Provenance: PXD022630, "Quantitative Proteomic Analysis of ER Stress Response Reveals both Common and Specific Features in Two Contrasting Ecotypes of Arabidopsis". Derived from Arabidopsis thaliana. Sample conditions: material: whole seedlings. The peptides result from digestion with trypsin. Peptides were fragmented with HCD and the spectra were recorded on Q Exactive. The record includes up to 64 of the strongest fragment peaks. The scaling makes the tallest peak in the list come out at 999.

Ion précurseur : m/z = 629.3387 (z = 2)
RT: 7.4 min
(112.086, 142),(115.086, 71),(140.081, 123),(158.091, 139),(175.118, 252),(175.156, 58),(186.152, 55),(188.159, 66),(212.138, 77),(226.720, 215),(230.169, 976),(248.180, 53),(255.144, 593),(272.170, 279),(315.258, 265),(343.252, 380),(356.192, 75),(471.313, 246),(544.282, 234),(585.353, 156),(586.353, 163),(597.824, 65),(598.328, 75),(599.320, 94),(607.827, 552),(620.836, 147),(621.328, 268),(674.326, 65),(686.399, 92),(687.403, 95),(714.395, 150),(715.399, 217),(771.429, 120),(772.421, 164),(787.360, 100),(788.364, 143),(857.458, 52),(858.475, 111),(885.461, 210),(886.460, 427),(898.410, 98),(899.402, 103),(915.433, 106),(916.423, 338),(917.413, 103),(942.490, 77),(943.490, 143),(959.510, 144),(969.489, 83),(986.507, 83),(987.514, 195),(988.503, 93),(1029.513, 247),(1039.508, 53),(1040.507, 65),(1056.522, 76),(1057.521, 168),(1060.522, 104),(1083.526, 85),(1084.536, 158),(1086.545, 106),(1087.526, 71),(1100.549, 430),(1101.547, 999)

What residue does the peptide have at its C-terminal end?
R, that is, arginine.

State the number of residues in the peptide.
9 residues in total.

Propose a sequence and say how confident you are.
(tmt)-LQNEGNTPR (0.99)

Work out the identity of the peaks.
imm(R-NH3) = 112.09, y1-NH3 = 158.09, y1 = 175.12, tag ion = 230.17, y2-NH3 = 255.14, y2 = 272.17, a1 = 315.26, b1 = 343.25, y3-NH3 = 356.19, b2 = 471.31, y5 = 544.28, b3 = 585.35, precursor-NH3++ = 620.84, a4 = 686.40, b4 = 714.40, y7 = 787.36, a6 = 857.46, b6 = 885.46, y8-NH3 = 898.41, y8-NH3 13C = 899.40, y8 = 915.43, b7-NH3 = 969.49, b7 = 986.51

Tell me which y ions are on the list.
y1, y2, y5, y7 and y8.

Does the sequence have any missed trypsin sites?
Count: 0.

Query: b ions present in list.
b1, b2, b3, b4, b6 and b7.

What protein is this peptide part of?
indole-3-glycerol-phosphate synthase (AT9943_LOCUS21613, A0A7G2FGM4), residues 202 to 210 (not unique: other genes encoding it, 1).